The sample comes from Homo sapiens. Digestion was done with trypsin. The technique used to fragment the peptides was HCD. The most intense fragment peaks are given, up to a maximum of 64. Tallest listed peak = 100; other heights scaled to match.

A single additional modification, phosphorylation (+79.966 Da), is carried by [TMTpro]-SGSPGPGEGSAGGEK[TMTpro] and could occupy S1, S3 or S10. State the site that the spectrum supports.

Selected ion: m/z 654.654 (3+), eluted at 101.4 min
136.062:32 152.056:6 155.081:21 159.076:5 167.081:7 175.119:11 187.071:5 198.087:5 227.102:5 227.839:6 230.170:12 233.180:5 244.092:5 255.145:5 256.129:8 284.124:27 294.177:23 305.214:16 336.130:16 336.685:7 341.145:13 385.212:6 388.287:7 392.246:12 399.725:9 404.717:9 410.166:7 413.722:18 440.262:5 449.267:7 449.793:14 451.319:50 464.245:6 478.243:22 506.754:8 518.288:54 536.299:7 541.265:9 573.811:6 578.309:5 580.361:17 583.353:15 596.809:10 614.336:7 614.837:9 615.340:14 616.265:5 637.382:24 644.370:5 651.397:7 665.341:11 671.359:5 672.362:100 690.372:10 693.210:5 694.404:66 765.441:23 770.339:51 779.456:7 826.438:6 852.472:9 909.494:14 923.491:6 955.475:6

What is seen for b1 at 392.246 and b2 at 449.267 fits S3 and does not fit S1. S3 fits y10++ at 596.809, b5 at 770.339 and y7 at 909.494; the alternative, S10, fails to. The modified residue is S3: [TMTpro]-SGS[Phospho]PGPGEGSAGGEK[TMTpro].

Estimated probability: 0.99
Ion assignments: 451.319 = y1 +K[TMTpro] | 580.361 = y2 +E | 637.382 = y3 +G | 694.404 = y4 +G | 765.441 = y5 +A | 852.472 = y6 +S | 909.494 = y7 +G | 596.809 = y10++ +PGE | 392.246 = b1 +[TMTpro]-S | 449.267 = b2 +G | 616.265 = b3 +S[Phospho] | 770.339 = b5 +PG | 518.288 = b3-H3PO4 | 615.340 = b4-H3PO4 | 672.362 = b5-H3PO4 | 826.438 = b7-H3PO4 | 955.475 = b8-H3PO4 | 155.081 = internal-PG | 159.076 = internal-SA | 187.071 = internal-GE | 244.092 = internal-GEG | 284.124 = internal-PGE | 341.145 = internal-GPGE | 305.214 = intact tag